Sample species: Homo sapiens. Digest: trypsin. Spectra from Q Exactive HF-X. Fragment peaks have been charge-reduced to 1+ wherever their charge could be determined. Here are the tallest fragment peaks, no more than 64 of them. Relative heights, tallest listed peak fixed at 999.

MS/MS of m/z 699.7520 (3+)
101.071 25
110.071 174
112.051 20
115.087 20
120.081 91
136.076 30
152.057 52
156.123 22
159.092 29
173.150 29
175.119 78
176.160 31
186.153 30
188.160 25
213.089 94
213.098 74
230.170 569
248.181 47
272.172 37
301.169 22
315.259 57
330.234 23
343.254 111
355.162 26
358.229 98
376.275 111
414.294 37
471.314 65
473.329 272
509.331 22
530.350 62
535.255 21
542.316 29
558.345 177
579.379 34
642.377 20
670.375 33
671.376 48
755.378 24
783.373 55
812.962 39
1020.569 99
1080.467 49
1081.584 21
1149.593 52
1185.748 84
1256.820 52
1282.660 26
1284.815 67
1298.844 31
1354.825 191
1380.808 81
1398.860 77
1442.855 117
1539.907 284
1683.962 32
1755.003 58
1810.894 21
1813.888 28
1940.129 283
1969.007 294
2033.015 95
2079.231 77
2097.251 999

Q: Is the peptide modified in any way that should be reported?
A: Yes, the peptide bears a TMT 6/10/11-plex tag on the N-terminus, a TMT 6/10/11-plex tag on K12 and a TMT 6/10/11-plex tag on K14.

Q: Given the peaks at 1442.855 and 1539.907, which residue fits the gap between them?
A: The distance between the peaks is 97.052, which fits the residue mass of proline (P), 97.053.

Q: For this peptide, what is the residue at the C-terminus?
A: K (lysine).

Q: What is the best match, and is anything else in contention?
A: (tmt)-LAGSPPGSGQWK(tmt)PK(tmt)
ID confidence: high

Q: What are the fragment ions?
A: 2097.251 prec, 230.170 tag ion, 1539.907 y10, 473.329 y2, 558.345 b4, 1442.855 y9, 376.275 y1, 343.254 b1, 471.314 b3, 530.350 a4, 1755.003 y13, 315.259 a1, 812.962 b12^2, 414.294 b2, 1683.962 y12, 159.092 immonium W, 101.071 immonium Q, 1081.584 b10

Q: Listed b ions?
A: b1, b2, b3, b4, b10 and b12.

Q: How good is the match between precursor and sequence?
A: Computed m/z 699.7523, giving -0.4 ppm error.